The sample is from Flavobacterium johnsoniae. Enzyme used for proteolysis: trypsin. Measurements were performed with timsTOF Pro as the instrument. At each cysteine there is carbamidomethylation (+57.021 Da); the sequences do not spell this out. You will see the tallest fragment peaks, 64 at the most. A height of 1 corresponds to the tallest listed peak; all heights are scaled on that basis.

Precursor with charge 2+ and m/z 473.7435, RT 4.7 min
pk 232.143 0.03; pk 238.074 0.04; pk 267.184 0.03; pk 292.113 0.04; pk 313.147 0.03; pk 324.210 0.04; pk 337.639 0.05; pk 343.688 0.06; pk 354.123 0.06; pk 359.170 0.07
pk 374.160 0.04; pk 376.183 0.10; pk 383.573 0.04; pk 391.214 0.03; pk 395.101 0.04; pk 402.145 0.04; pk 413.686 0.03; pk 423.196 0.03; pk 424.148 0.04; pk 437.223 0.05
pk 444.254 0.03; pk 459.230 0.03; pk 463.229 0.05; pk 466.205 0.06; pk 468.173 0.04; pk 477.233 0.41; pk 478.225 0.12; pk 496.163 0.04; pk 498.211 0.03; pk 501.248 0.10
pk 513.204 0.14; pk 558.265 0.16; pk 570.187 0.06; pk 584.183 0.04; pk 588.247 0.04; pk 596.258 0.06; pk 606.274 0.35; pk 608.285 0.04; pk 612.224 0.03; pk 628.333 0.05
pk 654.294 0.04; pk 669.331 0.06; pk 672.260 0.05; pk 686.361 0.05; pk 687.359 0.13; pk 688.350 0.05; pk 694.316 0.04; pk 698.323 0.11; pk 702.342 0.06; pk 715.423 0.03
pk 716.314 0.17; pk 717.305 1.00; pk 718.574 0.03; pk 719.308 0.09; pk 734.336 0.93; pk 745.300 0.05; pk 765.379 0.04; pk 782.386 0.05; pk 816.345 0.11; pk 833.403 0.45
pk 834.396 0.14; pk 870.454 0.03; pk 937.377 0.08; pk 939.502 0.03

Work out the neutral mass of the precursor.
Neutral mass: 945.472 Da; formula: (m/z − 1.00728) × 2.

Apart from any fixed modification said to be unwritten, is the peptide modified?
No, none to report.

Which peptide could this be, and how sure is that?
{"IVQETGDGK": "99%"}

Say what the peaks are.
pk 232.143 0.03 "unknown"; pk 238.074 0.04 "unknown"; pk 267.184 0.03 "unknown"; pk 292.113 0.04 "unknown"; pk 313.147 0.03 "unknown"; pk 324.210 0.04 "unknown"; pk 337.639 0.05 "unknown"; pk 343.688 0.06 "unknown"; pk 354.123 0.06 "unknown"; pk 359.170 0.07 "unknown"
pk 374.160 0.04 "unknown"; pk 376.183 0.10 "y4"; pk 383.573 0.04 "unknown"; pk 391.214 0.03 "unknown"; pk 395.101 0.04 "unknown"; pk 402.145 0.04 "unknown"; pk 413.686 0.03 "unknown"; pk 423.196 0.03 "unknown"; pk 424.148 0.04 "unknown"; pk 437.223 0.05 "unknown"
pk 444.254 0.03 "unknown"; pk 459.230 0.03 "unknown"; pk 463.229 0.05 "unknown"; pk 466.205 0.06 "unknown"; pk 468.173 0.04 "unknown"; pk 477.233 0.41 "y5"; pk 478.225 0.12 "unknown"; pk 496.163 0.04 "unknown"; pk 498.211 0.03 "unknown"; pk 501.248 0.10 "unknown"
pk 513.204 0.14 "unknown"; pk 558.265 0.16 "unknown"; pk 570.187 0.06 "unknown"; pk 584.183 0.04 "unknown"; pk 588.247 0.04 "unknown"; pk 596.258 0.06 "unknown"; pk 606.274 0.35 "y6"; pk 608.285 0.04 "unknown"; pk 612.224 0.03 "unknown"; pk 628.333 0.05 "b6"
pk 654.294 0.04 "unknown"; pk 669.331 0.06 "unknown"; pk 672.260 0.05 "unknown"; pk 686.361 0.05 "unknown"; pk 687.359 0.13 "unknown"; pk 688.350 0.05 "unknown"; pk 694.316 0.04 "unknown"; pk 698.323 0.11 "unknown"; pk 702.342 0.06 "unknown"; pk 715.423 0.03 "unknown"
pk 716.314 0.17 "unknown"; pk 717.305 1.00 "y7-NH3"; pk 718.574 0.03 "unknown"; pk 719.308 0.09 "unknown"; pk 734.336 0.93 "y7"; pk 745.300 0.05 "unknown"; pk 765.379 0.04 "unknown"; pk 782.386 0.05 "unknown"; pk 816.345 0.11 "unknown"; pk 833.403 0.45 "y8"
pk 834.396 0.14 "unknown"; pk 870.454 0.03 "unknown"; pk 937.377 0.08 "unknown"; pk 939.502 0.03 "unknown"

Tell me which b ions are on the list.
b6.

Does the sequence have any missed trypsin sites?
There are none.

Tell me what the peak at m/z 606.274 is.
m/z 606.274 is identified as y6, representing the last 6 residues (ETGDGK), charge 1+.

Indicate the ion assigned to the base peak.
The m/z 717.305 peak is y7-NH3, meaning the last 7 residues (QETGDGK), charge 1+ after loss of ammonia.